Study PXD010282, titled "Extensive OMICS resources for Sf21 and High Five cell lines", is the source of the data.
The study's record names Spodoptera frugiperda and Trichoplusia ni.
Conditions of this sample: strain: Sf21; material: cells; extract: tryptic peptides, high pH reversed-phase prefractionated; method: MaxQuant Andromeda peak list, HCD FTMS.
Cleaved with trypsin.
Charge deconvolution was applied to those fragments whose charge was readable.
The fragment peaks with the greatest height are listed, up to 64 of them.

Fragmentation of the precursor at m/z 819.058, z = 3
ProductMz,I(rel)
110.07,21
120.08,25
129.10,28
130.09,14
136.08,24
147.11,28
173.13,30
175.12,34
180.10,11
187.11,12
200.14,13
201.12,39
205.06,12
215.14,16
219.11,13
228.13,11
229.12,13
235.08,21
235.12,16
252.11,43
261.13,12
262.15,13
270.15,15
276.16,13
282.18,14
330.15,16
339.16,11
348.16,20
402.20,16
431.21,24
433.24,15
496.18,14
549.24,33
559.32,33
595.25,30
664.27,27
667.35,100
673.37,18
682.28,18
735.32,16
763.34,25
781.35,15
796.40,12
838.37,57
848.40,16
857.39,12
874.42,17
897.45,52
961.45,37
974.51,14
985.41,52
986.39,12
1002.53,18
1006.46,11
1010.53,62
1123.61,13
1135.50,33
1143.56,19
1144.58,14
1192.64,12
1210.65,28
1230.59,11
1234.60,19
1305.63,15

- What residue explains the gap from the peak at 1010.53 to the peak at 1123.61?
  The two peaks differ by 113.08; this matches leucine or isoleucine (L/I), residue mass 113.08.

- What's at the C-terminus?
  Lysine, symbol K.

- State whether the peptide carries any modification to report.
  Yes; oxidation on M9 and oxidation on M11.

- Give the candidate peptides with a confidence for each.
  * NHEDVSVGM(ox)LM(ox)SILTEPHNATK (confidence 99%)

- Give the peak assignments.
  147.11 = y(1), 433.24 = y(4), 667.35 = y(6), 796.40 = y(7), 897.45 = y(8), 1010.53 = y(9), 1123.61 = y(10), 1210.65 = y(11), 252.11 = b(2), 496.18 = b(4), 595.25 = b(5), 682.28 = b(6), 781.35 = b(7), 838.37 = b(8), 985.41 = b(9), 129.10 = y(1)-18, 130.09 = y(1)-17, 1192.64 = y(11)-18, 235.08 = b(2)-17, 664.27 = b(6)-18, 763.34 = b(7)-18, 173.13 = internal SI-28, 187.11 = internal VS, 201.12 = internal SI, 205.06 = internal GM(ox), 215.14 = internal LT, 235.12 = internal PH, 261.13 = internal M(ox)L, 348.16 = internal LM(ox)S, 110.07 = immonium H

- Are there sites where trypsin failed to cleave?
  None were missed.

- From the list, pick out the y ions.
  y1, y4, y6, y7, y8, y9, y10 and y11.

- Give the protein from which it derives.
  SOSS complex subunit A homolog (LOC118274269, A0A9R0DC80, Spodoptera frugiperda), residues 57 to 78 (shared; other genes: 1).